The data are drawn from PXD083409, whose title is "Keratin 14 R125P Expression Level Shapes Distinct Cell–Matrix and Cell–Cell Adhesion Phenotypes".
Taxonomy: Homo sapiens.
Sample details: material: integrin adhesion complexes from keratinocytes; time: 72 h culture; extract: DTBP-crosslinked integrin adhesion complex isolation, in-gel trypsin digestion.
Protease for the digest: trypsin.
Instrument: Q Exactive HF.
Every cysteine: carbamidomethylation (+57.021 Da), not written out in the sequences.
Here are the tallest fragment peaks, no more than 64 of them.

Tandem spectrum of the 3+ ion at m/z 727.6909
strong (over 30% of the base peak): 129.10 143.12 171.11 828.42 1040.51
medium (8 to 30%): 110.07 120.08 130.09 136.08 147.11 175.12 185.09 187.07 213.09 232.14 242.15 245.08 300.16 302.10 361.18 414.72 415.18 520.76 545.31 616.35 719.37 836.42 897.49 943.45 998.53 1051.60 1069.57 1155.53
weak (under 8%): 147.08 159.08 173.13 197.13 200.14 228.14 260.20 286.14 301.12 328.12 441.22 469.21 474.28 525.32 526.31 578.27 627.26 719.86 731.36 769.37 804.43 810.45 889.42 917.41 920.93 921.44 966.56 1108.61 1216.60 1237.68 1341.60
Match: AVAVDSTGTYM[+15.9949]ATSGLDHQLK
Match confidence: high
Mods: oxidation on M11
Calculated mass: 2180.0419 Da
Precursor mass error: +4.1 ppm
Protein: WD repeat-containing protein 46 (WDR46, O15213)
Location: 364-384
Neutral mass: 2180.051 Da
Stretches of unproven order: A1-V2, D5-T7, G8-Y10, G15-D17, H18-Q19
Peak assignments: y1 (147.11), y2 (260.20), y4 (525.32), y7 (810.45), y8 (897.49), y9 (998.53), y10 (1069.57), y11 (1216.60), y14 2+ (769.37), y17 2+ (920.93), b2 (171.11), b3 (242.15), y1-H2O (129.10), y1-NH3 (130.09), a2 (143.12), internal AVD (286.14), H immonium (110.07), Y immonium (136.08)